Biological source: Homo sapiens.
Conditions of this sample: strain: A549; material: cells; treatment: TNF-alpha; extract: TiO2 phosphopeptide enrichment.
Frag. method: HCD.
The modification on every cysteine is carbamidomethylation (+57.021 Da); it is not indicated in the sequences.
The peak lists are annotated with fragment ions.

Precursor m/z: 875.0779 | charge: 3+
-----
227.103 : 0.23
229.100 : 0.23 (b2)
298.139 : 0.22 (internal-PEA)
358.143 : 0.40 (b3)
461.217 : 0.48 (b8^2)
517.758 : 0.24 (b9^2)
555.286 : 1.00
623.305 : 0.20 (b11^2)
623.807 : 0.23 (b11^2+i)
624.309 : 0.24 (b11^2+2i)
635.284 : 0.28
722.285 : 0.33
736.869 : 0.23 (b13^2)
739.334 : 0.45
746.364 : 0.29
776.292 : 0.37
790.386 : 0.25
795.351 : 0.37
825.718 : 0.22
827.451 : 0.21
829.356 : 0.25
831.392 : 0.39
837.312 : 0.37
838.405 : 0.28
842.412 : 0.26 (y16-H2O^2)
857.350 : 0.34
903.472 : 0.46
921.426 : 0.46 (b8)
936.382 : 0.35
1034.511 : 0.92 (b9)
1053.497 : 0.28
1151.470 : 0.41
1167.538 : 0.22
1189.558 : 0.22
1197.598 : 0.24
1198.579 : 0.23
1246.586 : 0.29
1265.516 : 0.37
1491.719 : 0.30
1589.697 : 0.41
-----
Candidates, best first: {"MPEANQLHLPNLNSQVDSPSSEKS selected as M+1": "toss-up", "MPEANQLHLPNLNSQ[Deamidated]VDSPSSEKS": "long shot", "MPEANQLHLPN[Deamidated]LNSQVDSPSSEKS": "long shot", "MPEANQLHLPNLN[Deamidated]SQVDSPSSEKS": "long shot"}